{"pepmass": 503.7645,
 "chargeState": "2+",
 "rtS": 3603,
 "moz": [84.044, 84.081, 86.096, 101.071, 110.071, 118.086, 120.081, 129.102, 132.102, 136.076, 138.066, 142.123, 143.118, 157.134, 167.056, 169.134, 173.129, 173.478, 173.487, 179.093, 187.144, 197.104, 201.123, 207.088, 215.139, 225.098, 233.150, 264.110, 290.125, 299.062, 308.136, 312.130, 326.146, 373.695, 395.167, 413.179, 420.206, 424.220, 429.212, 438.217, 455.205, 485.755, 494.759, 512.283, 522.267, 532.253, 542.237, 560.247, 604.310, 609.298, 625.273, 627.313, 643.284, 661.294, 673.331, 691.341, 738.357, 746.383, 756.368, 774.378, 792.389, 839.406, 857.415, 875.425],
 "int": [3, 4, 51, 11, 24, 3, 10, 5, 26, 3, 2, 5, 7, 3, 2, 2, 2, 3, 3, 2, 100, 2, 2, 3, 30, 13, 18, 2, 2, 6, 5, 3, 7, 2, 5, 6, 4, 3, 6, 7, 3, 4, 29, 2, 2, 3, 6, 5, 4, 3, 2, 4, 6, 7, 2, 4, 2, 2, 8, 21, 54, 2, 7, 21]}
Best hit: TLTSHSFTL, very high
Mods: none
Chemical formula: C45H71N11O15
Monoisotopic mass: 1005.5131 Da
Error: +1.3 ppm
Explained intensity: 79%
Backbone bonds with an ion: 6 of 8
Protein match: Oncostatin-M-specific receptor subunit beta (OSMR, Q99650)
Organism: Homo sapiens
Fragment assignments: 86.096 = L/I immonium | 110.071 = H immonium | 120.081 = F immonium | 132.102 = y1+ | 187.144 = a2+ | 197.104 = int(SH-CO) | 207.088 = int(SH-H2O) | 215.139 = b2+ | 225.098 = int(SH) | 233.150 = y2+ | 308.136 = int(TSH-H2O) | 312.130 = int(SHS) | 326.146 = int(TSH) | 413.179 = int(TSHS) | 429.212 = b8-H2O++ | 438.217 = b8++ | 494.759 = precursor-H2O++ | 522.267 = b5-H2O+ | 604.310 = y5+ | 609.298 = b6-H2O+ | 627.313 = b6+ | 673.331 = y6-H2O+ | 691.341 = y6+ | 746.383 = a7+ | 756.368 = b7-H2O+ | 774.378 = b7+ | 792.389 = y7+ | 857.415 = b8-H2O+ | 875.425 = b8+

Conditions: Organism(s): Homo sapiens. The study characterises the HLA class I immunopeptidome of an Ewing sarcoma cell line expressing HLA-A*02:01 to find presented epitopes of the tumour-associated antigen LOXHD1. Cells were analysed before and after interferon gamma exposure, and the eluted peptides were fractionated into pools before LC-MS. Recorded for this sample: run type: fraction series; strain: SK-N-MC expressing HLA-A*02:01; material: cells; health: Ewing sarcoma; treatment: interferon gamma; dose: 100 IU/mL; time: 24 h; extract: HLA class I peptides (bb7.2 immunoprecipitation); fraction: 2. A protease was not used on the sample before the peptides were measured. Note that the data were acquired on Orbitrap Fusion with HCD fragmentation.